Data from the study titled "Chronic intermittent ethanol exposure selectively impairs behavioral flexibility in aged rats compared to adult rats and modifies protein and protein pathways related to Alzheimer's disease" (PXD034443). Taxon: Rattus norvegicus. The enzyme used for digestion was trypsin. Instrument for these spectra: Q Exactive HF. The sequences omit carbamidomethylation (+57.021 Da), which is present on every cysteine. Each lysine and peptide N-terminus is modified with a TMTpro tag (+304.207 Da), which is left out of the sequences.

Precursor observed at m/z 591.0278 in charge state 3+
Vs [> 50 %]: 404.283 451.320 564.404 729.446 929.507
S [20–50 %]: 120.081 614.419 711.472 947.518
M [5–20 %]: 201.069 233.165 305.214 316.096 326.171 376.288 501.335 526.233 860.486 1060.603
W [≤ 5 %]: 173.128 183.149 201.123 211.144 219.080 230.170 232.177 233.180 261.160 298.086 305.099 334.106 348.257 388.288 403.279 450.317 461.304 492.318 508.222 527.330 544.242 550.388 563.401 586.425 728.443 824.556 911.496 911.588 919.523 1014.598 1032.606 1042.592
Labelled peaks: y1 +K = 451.32; y2 +L = 564.40; y3 +F = 711.47; y4 +L = 824.56; y5 +S = 911.59; b1 +V = 404.28; b2 +P = 501.34; b3 +L = 614.42; b4 +D = 729.45; b5 +M = 860.49; b6 +S = 947.52; b7 +L = 1060.60; b6-H2O = 929.51; b7-H2O = 1042.59; a1 = 376.29; a3 = 586.43; a6 = 919.52; a7 = 1032.61; internal SL-CO = 173.13; internal PL-CO = 183.15; internal MS-H2O = 201.07; internal SL = 201.12; internal PL = 211.14; internal MS = 219.08; internal LF-CO = 233.17; internal LF = 261.16; internal DMS-H2O = 316.10; internal PLD = 326.17; internal DMS = 334.11; internal PLDMS = 544.24; Imm-F = 120.08; tag ion = 305.21
Proposed peptides:
1. VPLDMSLFLK (confidence 99%)
Formula: C71[13C]14H141N13[15N]4O20S; Monoisotopic mass: 1770.0611 Da; Share of listed intensity explained: 94%; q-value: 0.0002; From protein: Unconventional myosin-Va (Myo5a, Q9QYF3); Order taken from the database: none